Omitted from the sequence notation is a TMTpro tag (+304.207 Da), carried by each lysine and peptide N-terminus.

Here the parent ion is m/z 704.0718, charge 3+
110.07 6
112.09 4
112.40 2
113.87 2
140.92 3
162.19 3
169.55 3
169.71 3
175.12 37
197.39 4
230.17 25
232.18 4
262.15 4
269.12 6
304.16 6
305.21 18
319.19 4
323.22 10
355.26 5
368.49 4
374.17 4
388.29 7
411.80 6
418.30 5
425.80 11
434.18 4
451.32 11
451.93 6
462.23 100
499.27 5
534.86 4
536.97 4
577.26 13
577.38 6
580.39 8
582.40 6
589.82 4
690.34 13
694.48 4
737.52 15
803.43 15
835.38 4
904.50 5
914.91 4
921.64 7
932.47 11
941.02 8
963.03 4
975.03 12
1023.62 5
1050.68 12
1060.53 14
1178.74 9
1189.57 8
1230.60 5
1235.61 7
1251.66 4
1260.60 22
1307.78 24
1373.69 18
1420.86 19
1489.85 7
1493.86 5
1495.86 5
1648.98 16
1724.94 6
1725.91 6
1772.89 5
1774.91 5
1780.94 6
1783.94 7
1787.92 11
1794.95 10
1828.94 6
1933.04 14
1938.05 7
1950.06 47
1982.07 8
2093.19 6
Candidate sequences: {"KIAEQELLDASER": 0.99}
Chemical formula: C79[13C]14H158N20[15N]4O30
Monoisotopic mass: 2109.1927 Da
Intensity explained: 51%
Bonds covered: 11 of 12
Fragment annotation: y1 175.12 | y2 304.16 | y4 462.23 | y5 577.26 | y6 690.34 | y7 803.43 | y8 932.47 | y9 1060.53 | y10 1189.57 | y11 1260.60 | y12 1373.69 | b1 737.52 | b2²⁺ 425.80 | b3 921.64 | b4 1050.68 | b5 1178.74 | b6 1307.78 | b7 1420.86 | b9 1648.98 | y3-NH3 374.17 | imm R-NH3 112.09 | cleaved tag 305.21

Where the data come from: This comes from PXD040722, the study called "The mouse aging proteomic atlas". The specimen is from Mus musculus. Sample conditions: strain: C57BL/6J; genotype: wild type; mixed in run: ages 6, 15, 24 and 30 months. Enzyme used for proteolysis: trypsin. Instrument for these spectra: Orbitrap Fusion Lumos.